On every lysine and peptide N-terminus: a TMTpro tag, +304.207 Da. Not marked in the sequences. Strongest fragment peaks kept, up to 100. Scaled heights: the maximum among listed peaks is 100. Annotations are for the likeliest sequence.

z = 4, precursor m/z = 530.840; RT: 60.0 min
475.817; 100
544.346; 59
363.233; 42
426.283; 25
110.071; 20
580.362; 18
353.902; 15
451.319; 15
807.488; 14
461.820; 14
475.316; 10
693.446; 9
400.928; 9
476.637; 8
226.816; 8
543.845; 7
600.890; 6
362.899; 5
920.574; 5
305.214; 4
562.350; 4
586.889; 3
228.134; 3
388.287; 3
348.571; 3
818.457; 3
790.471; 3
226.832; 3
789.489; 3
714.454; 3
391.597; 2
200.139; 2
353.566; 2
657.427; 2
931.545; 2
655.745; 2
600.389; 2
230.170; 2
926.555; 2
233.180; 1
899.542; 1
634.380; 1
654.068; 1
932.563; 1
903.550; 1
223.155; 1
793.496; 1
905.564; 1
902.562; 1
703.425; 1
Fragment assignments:
  451.319 y1 +K
  580.362 y2 +E
  693.446 y3 +L
  807.488 y4 +N
  920.574 y5 +I
  426.283 b2^2+ +NK
  475.817 b3^2+ +V
  544.346 b4^2+ +H
  363.233 b4^3+
  600.890 b5^2+ +I
  400.928 b5^3+
  657.427 b6^2+ +I
  714.454 b7^2+ +N
  476.637 b7^3+
  562.350 y2-H2O
  902.562 y5-H2O
  903.550 y5-NH3
  200.139 internal-IN-CO
  228.134 internal-IN
  110.071 immonium H
  305.214 tag ion
Candidates: {"NKVHIINLEK": "99%"}
Formula: C78[13C]21H169N19[15N]6O24; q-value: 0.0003; Observed mass: 2119.331 Da; Order not fixed by the main ion series: N1-K2

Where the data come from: The digesting enzyme was trypsin. Recorded on Orbitrap Fusion Lumos.